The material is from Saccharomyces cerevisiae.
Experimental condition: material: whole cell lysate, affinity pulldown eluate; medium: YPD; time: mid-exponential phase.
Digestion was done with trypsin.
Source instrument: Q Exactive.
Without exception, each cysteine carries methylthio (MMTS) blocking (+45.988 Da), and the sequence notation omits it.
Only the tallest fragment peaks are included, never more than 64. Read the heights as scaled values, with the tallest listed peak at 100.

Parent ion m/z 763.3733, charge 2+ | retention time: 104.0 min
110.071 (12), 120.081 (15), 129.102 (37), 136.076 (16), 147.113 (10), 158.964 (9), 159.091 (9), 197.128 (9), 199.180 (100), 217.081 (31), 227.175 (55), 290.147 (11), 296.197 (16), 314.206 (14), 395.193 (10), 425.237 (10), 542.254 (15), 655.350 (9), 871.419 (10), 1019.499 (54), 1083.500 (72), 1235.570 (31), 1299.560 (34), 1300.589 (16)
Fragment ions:
mz,ion
147.113,y1+
395.193,y3+
655.350,y5+
1083.500,y9+
542.254,y9++
1299.560,y11+
227.175,b2+
314.206,b3+
871.419,b8+
129.102,y1-H2O+
1019.499,y9-CH4SO+
1235.570,y11-CH4SO+
296.197,b3-H2O+
425.237,b4-H2O+
199.180,a2+
217.081,int(SE)
120.081,immonium F
Candidate: LLSEPDSEFLTM[Oxidation]K - 99%
PTMs: oxidation on M12; Elemental formula: C67H108N14O24S; Calculated monoisotopic mass: 1524.7382 Da; Precursor error: -4.0 ppm; Share of listed intensity explained: 86%; Cleavages seen: 6 of 12; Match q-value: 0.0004; Taxon: Saccharomyces cerevisiae; Neutral mass: 1524.732 Da